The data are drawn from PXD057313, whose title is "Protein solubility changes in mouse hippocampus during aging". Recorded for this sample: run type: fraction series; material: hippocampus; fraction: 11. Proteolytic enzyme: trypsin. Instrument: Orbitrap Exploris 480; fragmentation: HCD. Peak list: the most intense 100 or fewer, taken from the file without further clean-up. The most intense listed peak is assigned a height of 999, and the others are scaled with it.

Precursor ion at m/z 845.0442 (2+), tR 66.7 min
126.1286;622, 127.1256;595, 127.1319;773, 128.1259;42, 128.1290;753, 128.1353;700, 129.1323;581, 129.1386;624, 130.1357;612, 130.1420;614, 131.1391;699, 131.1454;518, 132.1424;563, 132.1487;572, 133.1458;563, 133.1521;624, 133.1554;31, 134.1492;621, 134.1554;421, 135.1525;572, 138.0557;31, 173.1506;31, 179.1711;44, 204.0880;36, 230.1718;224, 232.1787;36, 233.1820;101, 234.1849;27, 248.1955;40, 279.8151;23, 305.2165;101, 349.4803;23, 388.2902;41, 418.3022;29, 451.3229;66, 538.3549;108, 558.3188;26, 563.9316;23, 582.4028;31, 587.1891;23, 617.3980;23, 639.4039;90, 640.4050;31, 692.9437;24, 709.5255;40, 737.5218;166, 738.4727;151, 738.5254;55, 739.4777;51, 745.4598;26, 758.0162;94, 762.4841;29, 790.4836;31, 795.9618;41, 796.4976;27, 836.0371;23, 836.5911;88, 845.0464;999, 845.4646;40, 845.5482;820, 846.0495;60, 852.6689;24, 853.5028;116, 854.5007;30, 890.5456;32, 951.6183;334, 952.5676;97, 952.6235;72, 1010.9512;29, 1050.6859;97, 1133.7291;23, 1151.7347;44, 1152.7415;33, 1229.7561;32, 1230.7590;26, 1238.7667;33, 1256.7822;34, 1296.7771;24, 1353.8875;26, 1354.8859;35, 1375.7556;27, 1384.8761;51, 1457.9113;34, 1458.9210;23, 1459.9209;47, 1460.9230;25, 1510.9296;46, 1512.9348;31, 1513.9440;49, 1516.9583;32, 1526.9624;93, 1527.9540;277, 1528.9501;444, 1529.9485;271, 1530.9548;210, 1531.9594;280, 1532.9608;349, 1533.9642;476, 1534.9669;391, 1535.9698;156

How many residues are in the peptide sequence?
The peptide is 7 residues long.

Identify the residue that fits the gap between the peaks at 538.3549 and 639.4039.
The match is threonine (T): gap 101.0490, residue mass 101.0477.

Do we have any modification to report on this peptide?
Yes. Modification entry: a TMTpro tag on the N-terminus, a TMTpro tag on K1 and a TMTpro tag on K7.

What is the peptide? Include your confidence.
(+304.21)-K(+304.21)VDVTSK(+304.21)
Probability correct: 99%

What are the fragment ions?
126.1286 reporter, 127.1256 reporter, 127.1319 reporter, 128.1259 reporter, 128.1290 reporter, 128.1353 reporter, 129.1323 reporter, 129.1386 reporter, 130.1357 reporter, 130.1420 reporter, 131.1391 reporter, 131.1454 reporter, 132.1424 reporter, 132.1487 reporter, 133.1458 reporter, 133.1521 reporter, 133.1554 reporter, 134.1492 reporter, 134.1554 reporter, 135.1525 reporter, 305.2165 cleaved tag, 451.3229 y1, 538.3549 y2, 639.4039 y3, 640.4050 y3 iso1, 709.5255 a1, 737.5218 b1, 738.4727 y4, 738.5254 b1 iso1, 739.4777 y4 iso1, 836.0371 parent-H2O++, 836.5911 b2, 845.0464 parent++, 845.5482 parent++ iso1, 846.0495 parent++ iso2, 853.5028 y5, 854.5007 y5 iso1, 951.6183 b3, 952.5676 y6, 952.6235 b3 iso1, 1050.6859 b4, 1133.7291 b5-H2O, 1151.7347 b5, 1152.7415 b5 iso1, 1238.7667 b6

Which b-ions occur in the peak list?
b1, b2, b3, b4, b5 and b6.

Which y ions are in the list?
y1, y2, y3, y4, y5 and y6.

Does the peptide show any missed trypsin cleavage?
1; cleavage was missed after K1.